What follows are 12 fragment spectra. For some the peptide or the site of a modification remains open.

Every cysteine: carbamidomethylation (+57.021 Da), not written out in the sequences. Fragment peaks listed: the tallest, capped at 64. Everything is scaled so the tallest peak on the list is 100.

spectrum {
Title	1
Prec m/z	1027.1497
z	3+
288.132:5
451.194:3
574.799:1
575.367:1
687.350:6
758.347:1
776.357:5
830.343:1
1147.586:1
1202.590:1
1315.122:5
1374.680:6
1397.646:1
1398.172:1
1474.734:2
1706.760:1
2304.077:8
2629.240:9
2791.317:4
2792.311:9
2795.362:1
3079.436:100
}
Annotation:
1147.586 y(10)
687.350 y(12)++
1474.734 y(13)
2304.077 y(19)
2629.240 y(22)
1315.122 y(22)++
2792.311 y(23)
288.132 b(2)
451.194 b(3)
776.357 b(6)
1706.760 b(13)
758.347 b(6)-H2O
3079.436 precursor
Best match: TWYPEVPKCEWETPEGCEQVLTGKR, probability 90%

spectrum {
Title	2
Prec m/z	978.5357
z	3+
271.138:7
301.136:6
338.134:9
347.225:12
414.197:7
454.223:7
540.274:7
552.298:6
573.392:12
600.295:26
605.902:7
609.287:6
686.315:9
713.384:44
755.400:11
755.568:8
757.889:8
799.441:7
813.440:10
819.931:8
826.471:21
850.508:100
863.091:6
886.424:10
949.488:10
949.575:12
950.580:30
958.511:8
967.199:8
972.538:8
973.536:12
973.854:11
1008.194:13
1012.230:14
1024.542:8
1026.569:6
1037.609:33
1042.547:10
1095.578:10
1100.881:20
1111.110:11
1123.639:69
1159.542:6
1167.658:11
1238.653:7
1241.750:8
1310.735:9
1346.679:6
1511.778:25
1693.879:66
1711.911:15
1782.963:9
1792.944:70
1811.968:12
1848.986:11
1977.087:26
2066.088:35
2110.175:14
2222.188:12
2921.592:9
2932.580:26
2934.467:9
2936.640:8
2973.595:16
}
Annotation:
347.225 y(3)
573.392 y(5)
850.508 y(7)
949.575 y(8)
1123.639 y(10)
1848.986 y(17)
1977.087 y(18)
1111.110 y(20)++
1167.658 y(21)++
414.197 b(4)
600.295 b(6)
713.384 b(7)
826.471 b(8)
1511.778 b(14)
1711.911 b(16)
949.488 b(18)++
1042.547 b(20)++
1693.879 b(16)-H2O
1792.944 b(17)-H2O
2066.088 b(20)-H2O
972.538 precursor-H2O+++
Best match: AVDQSVLLMKPEAELSVSSVYNLLTVK, probability 99%

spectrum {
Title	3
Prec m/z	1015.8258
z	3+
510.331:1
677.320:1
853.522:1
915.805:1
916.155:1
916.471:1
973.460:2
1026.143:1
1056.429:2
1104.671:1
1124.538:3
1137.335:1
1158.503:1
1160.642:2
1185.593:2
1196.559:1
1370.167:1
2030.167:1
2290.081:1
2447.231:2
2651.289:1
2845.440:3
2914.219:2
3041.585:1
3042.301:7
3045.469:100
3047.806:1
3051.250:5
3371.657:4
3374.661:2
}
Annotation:
677.320 y(7)
1158.503 y(12)
2290.081 y(23)
2651.289 y(26)
3045.469 precursor
Best match: KHEFLTSVLDALSTDMVHAASDPSSSSGR, probability 60%

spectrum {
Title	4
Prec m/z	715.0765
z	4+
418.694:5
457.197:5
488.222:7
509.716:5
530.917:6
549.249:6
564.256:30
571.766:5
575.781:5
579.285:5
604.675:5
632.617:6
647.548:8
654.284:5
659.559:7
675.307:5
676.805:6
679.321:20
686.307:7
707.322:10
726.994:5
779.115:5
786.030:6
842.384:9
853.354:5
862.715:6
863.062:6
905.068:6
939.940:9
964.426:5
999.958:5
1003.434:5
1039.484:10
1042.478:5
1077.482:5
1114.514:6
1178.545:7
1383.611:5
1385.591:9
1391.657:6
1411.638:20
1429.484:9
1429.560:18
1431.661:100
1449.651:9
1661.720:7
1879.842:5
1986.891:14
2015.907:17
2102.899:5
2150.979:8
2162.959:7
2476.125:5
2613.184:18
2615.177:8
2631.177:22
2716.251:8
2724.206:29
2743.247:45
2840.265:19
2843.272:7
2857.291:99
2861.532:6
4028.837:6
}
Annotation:
679.321 y(6)
842.384 y(7)
676.805 y(12)++
1449.651 y(13)
786.030 y(21)+++
1178.545 b(10)
939.940 b(17)++
2015.907 b(18)
726.994 b(19)+++
564.256 y(5)-H2O
1431.661 y(13)-H2O
1661.720 y(15)-H2O
999.958 b(18)-NH3++
2724.206 b(24)-H2O
2857.291 precursor
Best match: KEEDSHTTLHETPTTGNHYPSNHQP, probability 90%

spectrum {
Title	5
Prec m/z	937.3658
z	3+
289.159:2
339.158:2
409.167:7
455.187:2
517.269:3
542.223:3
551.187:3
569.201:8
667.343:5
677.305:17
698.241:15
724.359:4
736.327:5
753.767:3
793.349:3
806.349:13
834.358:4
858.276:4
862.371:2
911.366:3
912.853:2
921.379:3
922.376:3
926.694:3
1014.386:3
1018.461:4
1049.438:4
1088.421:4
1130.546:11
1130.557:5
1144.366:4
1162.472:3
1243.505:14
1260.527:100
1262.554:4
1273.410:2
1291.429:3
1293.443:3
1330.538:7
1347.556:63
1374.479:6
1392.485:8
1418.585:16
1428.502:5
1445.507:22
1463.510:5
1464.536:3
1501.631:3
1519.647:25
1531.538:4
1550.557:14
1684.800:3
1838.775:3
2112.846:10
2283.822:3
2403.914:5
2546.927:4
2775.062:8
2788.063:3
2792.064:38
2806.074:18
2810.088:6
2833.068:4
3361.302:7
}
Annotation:
289.159 y(2)
517.269 y(4)
677.305 y(5)
339.158 y(5)++
806.349 y(6)
921.379 y(7)
1049.438 y(8)
1260.527 y(10)
1347.556 y(11)
1418.585 y(12)
1519.647 y(13)
862.371 y(15)++
1838.775 y(16)
2112.846 y(18)
409.167 b(4)
569.201 b(5)
698.241 b(6)
858.276 b(7)
1144.366 b(10)
1291.429 b(11)
1392.485 b(12)
1463.510 b(13)
1550.557 b(14)
1243.505 y(10)-NH3
1330.538 y(11)-NH3
1501.631 y(13)-H2O
911.366 y(16)-NH3++
551.187 b(5)-H2O
1273.410 b(11)-H2O
1374.479 b(12)-H2O
1445.507 b(13)-H2O
2810.088 precursor
455.187 internal PNQD
922.376 y(7) M+1
Best match: GSYTCECNDGFTASPNQDECLDNR, probability 99%

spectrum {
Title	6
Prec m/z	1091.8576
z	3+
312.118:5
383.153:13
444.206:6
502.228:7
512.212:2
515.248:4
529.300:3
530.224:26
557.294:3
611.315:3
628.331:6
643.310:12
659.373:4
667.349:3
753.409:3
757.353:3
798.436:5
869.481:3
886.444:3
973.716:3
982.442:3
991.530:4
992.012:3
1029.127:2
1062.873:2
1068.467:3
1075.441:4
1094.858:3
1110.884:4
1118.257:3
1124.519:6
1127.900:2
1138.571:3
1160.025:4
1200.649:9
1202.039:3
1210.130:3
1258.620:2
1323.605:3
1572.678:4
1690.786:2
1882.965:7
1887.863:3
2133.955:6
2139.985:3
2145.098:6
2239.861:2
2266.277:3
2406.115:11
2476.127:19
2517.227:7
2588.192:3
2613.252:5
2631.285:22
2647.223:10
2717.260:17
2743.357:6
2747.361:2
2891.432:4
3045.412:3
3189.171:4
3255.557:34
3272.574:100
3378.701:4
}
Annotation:
1887.863 y(16)
2133.955 y(18)
2476.127 y(22)
1323.605 y(24)++
2717.260 y(25)
444.206 b(4)
557.294 b(5)
628.331 b(6)
798.436 b(8)
869.481 b(9)
667.349 b(7)-H2O
529.300 a(5)
Best match: LNTDIAGLASAIDMSTNYNSDSLHFSNVFR, probability 90%

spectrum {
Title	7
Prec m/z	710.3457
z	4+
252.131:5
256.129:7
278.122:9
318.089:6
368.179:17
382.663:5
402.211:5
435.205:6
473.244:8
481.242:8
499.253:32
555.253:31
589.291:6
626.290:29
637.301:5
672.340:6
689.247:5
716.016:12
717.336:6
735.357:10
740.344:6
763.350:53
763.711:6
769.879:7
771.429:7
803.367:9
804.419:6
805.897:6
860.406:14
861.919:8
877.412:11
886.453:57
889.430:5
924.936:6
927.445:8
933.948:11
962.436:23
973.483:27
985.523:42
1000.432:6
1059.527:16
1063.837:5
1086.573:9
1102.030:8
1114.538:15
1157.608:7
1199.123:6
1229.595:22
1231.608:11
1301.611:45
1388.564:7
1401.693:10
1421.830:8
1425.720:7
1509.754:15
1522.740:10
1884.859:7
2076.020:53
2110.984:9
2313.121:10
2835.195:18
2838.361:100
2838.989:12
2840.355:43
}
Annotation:
499.253 y(6)
962.436 y(11)
1301.611 y(14)
2076.020 y(22)
555.253 b(5)
626.290 b(6)
763.350 b(7)
860.406 b(8)
973.483 b(9)
1086.573 b(10)
1157.608 b(11)
672.340 b(13)++
716.016 b(21)+++
1102.030 b(22)++
481.242 y(6)-H2O
735.357 a(7)
2838.361 precursor
256.129 internal PGT
Best match: REGPDAHPILAADGHPELGPDGHPGPGTA, probability 90%

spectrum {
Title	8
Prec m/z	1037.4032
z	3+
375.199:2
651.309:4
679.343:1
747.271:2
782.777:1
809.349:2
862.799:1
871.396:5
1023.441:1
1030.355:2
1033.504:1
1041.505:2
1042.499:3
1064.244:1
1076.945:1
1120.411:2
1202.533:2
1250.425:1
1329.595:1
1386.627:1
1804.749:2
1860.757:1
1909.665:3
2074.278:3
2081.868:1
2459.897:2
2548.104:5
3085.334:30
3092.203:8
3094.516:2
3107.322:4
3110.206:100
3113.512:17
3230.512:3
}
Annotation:
375.199 y(3)
651.309 y(5)
871.396 y(7)
1041.505 y(9)
1329.595 y(11)
1386.627 y(12)
809.349 y(14)++
1860.757 y(17)
1030.355 b(10)
1250.425 b(12)
747.271 b(15)++
782.777 b(16)++
862.799 b(17)++
1909.665 b(19)
1120.411 b(22)++
2459.897 b(24)
3110.206 precursor
Best match: GGSGHCDCQAGYGGEACGQCGLGYFEAER, probability 90%

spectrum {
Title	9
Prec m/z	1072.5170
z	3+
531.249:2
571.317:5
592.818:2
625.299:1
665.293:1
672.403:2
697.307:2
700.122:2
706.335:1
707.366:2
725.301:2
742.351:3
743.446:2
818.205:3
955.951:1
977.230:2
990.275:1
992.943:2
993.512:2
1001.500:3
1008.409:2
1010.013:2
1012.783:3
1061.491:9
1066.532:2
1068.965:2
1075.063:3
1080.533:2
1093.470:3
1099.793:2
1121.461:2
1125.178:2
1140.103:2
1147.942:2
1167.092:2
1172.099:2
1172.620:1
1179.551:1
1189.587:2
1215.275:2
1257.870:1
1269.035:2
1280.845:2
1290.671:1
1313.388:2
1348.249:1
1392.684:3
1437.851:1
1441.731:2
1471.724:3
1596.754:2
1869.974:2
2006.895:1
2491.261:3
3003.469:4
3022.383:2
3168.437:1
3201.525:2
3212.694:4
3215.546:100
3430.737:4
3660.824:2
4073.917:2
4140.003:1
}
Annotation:
1061.491 y(10)
531.249 y(10)++
1189.587 y(11)
2491.261 y(22)
725.301 b(6)
742.351 b(12)++
697.307 a(6)
3215.546 precursor
Best match: DVMQNHLLQMLCLVAMEKPASTNSDDVR, probability 60%

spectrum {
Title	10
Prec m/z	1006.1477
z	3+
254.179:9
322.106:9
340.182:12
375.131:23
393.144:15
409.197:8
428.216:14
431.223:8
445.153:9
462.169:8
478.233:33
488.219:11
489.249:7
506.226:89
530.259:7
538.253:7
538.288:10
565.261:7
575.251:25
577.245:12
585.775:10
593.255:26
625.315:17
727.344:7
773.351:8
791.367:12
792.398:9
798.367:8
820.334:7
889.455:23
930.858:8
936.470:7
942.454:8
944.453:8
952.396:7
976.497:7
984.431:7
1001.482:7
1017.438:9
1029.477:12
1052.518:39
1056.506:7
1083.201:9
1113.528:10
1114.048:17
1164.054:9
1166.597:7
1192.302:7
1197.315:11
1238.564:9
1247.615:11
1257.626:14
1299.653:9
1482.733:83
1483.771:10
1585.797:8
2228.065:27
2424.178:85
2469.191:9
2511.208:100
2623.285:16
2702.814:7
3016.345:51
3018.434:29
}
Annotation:
889.455 y(8)
1052.518 y(9)
1482.733 y(13)
792.398 y(14)++
1113.528 y(20)++
1164.054 y(21)++
2424.178 y(22)
2511.208 y(23)
322.106 b(3)
393.144 b(4)
506.226 b(5)
593.255 b(6)
791.367 b(8)
1017.438 b(10)
1056.506 y(19)-NH3++
1247.615 y(23)-NH3++
375.131 b(4)-H2O
488.219 b(5)-H2O
575.251 b(6)-H2O
773.351 b(8)-H2O
478.233 a(5)
565.261 a(6)
538.288 internal PTPEI
625.315 internal PTPEIS
Best match: M(ox)SSAISPTPEISSETPGYIYSSNFHAVK, probability 90%

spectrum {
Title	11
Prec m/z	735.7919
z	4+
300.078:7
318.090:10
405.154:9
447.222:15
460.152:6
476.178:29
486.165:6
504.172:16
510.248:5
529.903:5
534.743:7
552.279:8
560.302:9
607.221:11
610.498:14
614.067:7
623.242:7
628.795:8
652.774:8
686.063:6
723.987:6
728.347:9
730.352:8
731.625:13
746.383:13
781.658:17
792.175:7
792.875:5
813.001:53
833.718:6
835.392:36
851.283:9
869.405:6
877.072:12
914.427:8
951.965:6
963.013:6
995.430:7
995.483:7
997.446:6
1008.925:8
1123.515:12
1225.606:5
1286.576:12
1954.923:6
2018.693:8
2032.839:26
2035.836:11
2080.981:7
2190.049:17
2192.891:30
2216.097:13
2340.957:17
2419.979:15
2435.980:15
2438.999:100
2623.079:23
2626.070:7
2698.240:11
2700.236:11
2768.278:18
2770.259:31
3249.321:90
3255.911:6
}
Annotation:
835.392 y(7)
995.430 y(8)
1123.515 y(9)
1286.576 y(10)
2032.839 y(16)
2192.891 y(17)
731.625 y(17)+++
813.001 y(19)+++
2623.079 y(20)
318.090 b(3)
504.172 b(4)
2419.979 y(19)-NH3
300.078 b(3)-H2O
486.165 b(4)-H2O
476.178 a(4)
607.221 internal PFCSD
Best match: DSDWPFCSDEDWNYKCPSGCRMK, probability 90%

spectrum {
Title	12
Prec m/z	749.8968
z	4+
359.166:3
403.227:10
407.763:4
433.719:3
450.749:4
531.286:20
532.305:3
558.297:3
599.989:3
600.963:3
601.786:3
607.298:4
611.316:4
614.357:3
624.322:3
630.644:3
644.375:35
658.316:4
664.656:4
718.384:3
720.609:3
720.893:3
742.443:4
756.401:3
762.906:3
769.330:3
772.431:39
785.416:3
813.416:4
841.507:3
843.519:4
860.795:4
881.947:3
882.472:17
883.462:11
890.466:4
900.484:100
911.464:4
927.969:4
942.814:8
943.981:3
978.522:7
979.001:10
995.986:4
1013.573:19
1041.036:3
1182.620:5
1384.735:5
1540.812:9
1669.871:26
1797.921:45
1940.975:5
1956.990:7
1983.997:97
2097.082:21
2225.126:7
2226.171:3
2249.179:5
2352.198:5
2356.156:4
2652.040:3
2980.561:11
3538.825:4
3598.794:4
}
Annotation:
403.227 y(3)
531.286 y(4)
644.375 y(5)
772.431 y(6)
900.484 y(7)
450.749 y(7)++
1013.573 y(8)
742.443 b(6)
841.507 b(7)
1540.812 b(14)
1669.871 b(15)
1797.921 b(16)
1983.997 b(17)
2097.082 b(18)
2225.126 b(19)
882.472 y(7)-H2O
883.462 y(7)-NH3
1182.620 y(9)-NH3
890.466 b(16)-H2O++
Best match: LLLQHHVPSDLEGTEQWLQQLQDLR, probability 90%

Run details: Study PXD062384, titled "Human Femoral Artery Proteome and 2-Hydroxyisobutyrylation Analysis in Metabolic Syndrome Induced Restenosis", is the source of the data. The sample analysed here came from Homo sapiens. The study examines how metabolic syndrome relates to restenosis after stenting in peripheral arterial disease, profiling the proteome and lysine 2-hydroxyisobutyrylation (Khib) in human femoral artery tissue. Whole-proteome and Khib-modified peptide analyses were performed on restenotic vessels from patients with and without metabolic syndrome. Tissue ground in liquid nitrogen, lysed in Triton X-100 buffer with protease inhibitors, acetone precipitated, trypsin digested, reduced and alkylated, desalted on Strata X SPE; Khib peptide enrichment for the modification analysis; timsTOF Pro LC-MS/MS. Protease used: trypsin. Instrument: timsTOF Pro. The software merged each recognised isotope cluster into one peak at charge 1.